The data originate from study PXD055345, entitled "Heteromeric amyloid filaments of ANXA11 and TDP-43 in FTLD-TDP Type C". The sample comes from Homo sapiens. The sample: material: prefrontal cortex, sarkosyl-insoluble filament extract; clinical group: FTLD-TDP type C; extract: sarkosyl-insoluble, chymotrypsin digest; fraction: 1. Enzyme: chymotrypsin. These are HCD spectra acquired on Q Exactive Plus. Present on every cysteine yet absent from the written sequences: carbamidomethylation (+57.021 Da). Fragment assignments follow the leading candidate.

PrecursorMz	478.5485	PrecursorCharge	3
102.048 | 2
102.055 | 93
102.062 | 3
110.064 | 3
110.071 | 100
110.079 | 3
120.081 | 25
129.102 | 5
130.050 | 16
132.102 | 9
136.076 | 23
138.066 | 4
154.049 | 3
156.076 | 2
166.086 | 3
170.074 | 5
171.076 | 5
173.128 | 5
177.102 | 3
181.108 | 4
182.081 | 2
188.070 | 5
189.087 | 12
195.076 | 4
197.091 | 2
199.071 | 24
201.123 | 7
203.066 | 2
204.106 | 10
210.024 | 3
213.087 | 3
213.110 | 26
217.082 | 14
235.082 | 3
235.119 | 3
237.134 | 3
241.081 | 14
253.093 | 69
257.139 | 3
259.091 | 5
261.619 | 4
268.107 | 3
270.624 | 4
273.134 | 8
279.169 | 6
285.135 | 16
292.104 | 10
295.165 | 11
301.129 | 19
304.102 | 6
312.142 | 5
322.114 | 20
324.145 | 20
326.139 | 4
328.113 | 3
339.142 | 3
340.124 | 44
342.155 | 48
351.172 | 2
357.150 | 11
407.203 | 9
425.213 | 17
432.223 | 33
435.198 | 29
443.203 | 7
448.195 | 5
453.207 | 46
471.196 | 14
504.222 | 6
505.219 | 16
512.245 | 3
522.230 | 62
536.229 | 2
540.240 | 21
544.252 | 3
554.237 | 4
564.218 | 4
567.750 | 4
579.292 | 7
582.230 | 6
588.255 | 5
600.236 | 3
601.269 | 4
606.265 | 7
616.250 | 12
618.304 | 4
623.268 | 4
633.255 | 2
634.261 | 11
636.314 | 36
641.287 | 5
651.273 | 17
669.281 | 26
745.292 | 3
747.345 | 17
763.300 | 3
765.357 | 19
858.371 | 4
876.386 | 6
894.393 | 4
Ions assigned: y(1) +L 132.10 | y(2) +Y 295.17 | y(3) +H 432.22 | y(4) +F 579.29 | y(5) +G 636.31 | y(6) +E 765.36 | y(7) +E 894.39 | b(2) +HD 253.09 | b(3) +S 340.12 | b(4) +I 453.21 | b(5) +S 540.24 | b(5)^2+ 270.62 | b(6) +E 669.28 | y(6)-H2O 747.35 | y(7)-H2O 876.39 | b(2)-H2O 235.08 | b(3)-H2O 322.11 | b(4)-H2O 435.20 | b(5)-H2O 522.23 | b(5)-H2O^2+ 261.62 | b(6)-H2O 651.27 | b(6)-H2O^2+ 326.14 | a(4) 425.21 | a(5) 512.25 | a(6) 641.29 | internal SI-CO 173.13 | internal SE-CO 189.09 | internal SE-H2O 199.07 | internal SI 201.12 | internal DS 203.07 | internal SE 217.08 | internal EE-H2O 241.08 | internal FH-CO 257.14 | internal EE 259.09 | internal HY-CO 273.13 | internal FH 285.14 | internal HY 301.13 | internal GFH 342.16 | internal FHY 448.20 | internal EGFH 471.20 | internal GFHY 505.22 | immonium E 102.06 | immonium H 110.07 | immonium F 120.08 | immonium Y 136.08
ID: HDSISEEGFHYL
Confidence: secure, 99%
Calculated monoisotopic mass: 1432.6259 Da | Error: -1.6 ppm | Backbone bonds with an ion: 10 of 11 | Neutral mass: 1432.624 Da | Residues the ladder does not order: H1-D2